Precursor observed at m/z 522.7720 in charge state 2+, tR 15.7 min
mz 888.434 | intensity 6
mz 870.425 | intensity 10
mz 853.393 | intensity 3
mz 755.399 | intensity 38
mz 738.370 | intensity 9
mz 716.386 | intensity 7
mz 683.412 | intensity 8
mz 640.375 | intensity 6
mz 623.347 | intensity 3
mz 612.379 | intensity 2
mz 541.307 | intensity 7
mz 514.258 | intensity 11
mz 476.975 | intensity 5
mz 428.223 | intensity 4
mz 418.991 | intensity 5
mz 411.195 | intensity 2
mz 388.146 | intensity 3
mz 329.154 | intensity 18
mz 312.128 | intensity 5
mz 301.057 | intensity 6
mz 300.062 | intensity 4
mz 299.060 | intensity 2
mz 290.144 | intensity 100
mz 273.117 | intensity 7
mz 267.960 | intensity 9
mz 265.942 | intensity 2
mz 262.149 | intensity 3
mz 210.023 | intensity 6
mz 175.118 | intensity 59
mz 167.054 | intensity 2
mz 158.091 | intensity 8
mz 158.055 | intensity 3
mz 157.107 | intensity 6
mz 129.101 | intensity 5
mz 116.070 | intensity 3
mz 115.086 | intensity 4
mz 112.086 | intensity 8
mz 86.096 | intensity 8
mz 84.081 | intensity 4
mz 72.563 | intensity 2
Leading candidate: RGDVLVDDR, 0.99
Modified residues: none
Formula: C42H73N15O16
Calculated mass: 1043.5360 Da
Backbone bonds with an ion: 7 of 8
Taxon: Nitrospira moscoviensis
Order not shown by the fragments: G2-D3
Marked peaks: 86.096: imm(L/I); 112.086: imm(R-17); 157.107: y1-18; 158.091: y1-17; 175.118: y1; 262.149: b5-18(2+); 273.117: y2-17; 290.144: y2; 312.128: b3-17; 329.154: b3; 388.146: y3-17; 411.195: b4-17; 428.223: b4; 514.258: precursor-17(2+); 541.307: b5; 612.379: a6; 623.347: b6-17; 640.375: b6; 716.386: y6; 738.370: b7-17; 755.399: b7; 853.393: b8-17; 870.425: b8; 888.434: y8

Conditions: The sample originates from Nitrospira moscoviensis. The sample: run type: fraction series; strain: M-1; genome: NZ_CP011801.1; material: cells; medium: NOB mineral salts medium with nitrite; setting: membrane bioreactor, steady state; extract: soluble protein fraction, high pH reversed-phase fractionated; fraction: high pH fraction 1. Proteins were proteolysed with trypsin. Spectrometer: Q Exactive.